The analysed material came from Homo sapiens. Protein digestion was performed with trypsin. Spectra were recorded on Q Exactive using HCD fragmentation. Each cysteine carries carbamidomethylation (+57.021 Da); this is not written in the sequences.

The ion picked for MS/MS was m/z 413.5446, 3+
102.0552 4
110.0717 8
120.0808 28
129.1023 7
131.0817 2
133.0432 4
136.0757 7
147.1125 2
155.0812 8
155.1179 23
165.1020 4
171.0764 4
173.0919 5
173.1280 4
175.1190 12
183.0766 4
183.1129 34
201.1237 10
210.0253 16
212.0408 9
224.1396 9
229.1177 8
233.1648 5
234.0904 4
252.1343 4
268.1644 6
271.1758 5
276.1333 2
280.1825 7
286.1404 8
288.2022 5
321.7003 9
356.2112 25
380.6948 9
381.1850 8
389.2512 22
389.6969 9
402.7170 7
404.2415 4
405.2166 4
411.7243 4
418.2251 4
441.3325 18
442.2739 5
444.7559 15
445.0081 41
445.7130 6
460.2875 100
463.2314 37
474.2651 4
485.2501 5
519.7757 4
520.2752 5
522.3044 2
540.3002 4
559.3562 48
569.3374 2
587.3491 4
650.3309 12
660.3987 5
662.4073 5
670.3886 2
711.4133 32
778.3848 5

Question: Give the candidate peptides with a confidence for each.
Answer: EAIFQDTMRK [99%]

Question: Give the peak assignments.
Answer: a1 at 102.0552; Imm-F at 120.0808; y1-H2O at 129.1023; y1 at 147.1125; a2 at 173.0919; b2-H2O at 183.0766; y6-H2O^2 at 380.6948; y6-NH3^2 at 381.1850; y6^2 at 389.6969; y7^2 at 463.2314; y8^2 at 519.7757; y8^2 isotope at 520.2752; y5 at 650.3309; y6 at 778.3848

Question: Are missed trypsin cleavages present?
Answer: 1: after R9.

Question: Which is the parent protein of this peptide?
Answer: Pulmonary surfactant-associated protein B (SFTPB, P07988), residues 85 to 94.